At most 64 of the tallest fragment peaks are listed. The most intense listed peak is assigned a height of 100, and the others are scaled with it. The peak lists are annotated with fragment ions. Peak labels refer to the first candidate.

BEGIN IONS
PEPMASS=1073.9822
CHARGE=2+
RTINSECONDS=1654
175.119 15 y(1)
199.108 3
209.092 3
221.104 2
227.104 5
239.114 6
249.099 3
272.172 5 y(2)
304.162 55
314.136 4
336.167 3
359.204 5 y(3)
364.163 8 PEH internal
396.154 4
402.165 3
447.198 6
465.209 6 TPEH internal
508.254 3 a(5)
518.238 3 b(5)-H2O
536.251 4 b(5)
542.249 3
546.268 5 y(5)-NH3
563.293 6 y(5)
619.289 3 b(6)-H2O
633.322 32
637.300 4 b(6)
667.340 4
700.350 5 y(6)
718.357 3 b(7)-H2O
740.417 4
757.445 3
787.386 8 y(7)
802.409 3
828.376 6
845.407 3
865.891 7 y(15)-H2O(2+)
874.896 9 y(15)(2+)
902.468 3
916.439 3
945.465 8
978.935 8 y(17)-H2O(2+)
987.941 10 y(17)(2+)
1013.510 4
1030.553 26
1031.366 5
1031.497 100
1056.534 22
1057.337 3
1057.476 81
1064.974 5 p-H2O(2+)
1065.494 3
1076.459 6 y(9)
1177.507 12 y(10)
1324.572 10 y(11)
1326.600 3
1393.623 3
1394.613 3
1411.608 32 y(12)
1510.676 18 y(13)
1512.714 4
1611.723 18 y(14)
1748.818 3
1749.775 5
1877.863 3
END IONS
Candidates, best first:
1. ATPEHTVSFTC(+57.02)ESHGFSPR | 0.70
2. ATPQ(+0.98)HTVSFTC(+57.02)ESHGFSPR | 0.20

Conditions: The sample material stems from Homo sapiens. Proteins from tissues or cells fractionated by SDS-PAGE (gel bands) or tryptic peptides fractionated by basic pH reversed-phase chromatography; fractions analysed by LC-MS/MS on LTQ Orbitrap Velos or Elite with high-resolution MS and MS/MS. Proteolysis was carried out with trypsin. Fragmented using HCD.